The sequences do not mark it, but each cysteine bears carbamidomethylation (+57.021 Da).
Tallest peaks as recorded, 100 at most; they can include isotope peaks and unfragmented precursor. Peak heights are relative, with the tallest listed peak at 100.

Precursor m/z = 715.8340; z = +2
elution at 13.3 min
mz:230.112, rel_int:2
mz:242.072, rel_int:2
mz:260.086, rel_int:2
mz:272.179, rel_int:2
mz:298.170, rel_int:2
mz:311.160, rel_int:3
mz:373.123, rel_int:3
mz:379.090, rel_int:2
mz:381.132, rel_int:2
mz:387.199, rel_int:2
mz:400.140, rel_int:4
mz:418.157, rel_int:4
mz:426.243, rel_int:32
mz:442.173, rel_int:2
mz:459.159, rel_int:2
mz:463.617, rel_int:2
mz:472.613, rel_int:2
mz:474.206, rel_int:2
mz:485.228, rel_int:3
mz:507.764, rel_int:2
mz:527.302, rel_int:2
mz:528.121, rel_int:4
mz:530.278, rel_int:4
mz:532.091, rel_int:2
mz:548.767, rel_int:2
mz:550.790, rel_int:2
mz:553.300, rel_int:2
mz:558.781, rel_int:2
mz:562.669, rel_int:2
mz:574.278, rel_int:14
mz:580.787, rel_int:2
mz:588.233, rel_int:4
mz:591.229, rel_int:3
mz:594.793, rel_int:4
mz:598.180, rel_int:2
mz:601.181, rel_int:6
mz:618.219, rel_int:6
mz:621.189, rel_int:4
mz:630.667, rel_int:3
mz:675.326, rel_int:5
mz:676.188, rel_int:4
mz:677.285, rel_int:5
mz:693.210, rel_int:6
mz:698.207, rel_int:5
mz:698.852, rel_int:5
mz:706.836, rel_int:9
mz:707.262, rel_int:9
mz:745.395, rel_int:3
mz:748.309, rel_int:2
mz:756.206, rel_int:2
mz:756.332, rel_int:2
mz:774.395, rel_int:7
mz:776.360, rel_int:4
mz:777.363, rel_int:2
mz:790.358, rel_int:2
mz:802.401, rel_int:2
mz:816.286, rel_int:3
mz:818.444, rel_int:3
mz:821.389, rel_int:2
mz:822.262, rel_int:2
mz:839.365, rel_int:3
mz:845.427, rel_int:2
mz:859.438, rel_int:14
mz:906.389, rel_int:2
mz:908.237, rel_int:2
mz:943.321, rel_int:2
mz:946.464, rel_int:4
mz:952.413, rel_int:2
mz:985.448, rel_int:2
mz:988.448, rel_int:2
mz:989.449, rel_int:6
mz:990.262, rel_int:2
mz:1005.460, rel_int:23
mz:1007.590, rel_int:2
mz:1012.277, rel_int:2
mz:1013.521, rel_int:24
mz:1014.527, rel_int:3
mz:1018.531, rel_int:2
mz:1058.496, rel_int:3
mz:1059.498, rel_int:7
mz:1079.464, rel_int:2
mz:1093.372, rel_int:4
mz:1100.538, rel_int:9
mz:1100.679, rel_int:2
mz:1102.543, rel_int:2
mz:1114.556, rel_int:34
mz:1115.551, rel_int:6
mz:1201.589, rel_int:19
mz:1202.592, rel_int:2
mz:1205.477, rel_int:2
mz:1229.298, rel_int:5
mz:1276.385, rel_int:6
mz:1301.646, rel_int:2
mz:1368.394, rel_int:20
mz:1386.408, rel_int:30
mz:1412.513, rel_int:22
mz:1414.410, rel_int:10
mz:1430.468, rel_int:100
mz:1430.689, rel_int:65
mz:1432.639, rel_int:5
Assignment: DGSASPAAVTPGTDGK
How sure: 85%
Next best: anything else [15%]
Precursor mass error: -10.5 ppm | Backbone bonds with an ion: 7 of 15 | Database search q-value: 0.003 | Taxon: Periconia digitata | Observed mass: 1429.653 Da
Annotated peaks:
mz,ion
574.278,y6
675.326,y7
774.395,y8
845.427,y9
1013.521,y11
1100.538,y12
260.086,b3
418.157,b5
242.072,b3-H2O
400.140,b5-H2O
706.836,parent-H2O^2
1014.527,y11 M+1

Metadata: Sample organism: Periconia digitata. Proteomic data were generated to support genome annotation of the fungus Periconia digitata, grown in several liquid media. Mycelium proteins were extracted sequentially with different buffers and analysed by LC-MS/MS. Recorded for this sample: strain: Y3 (CNCM I-4278); material: mycelium. The protease here was trypsin. Instrument used: timsTOF Pro.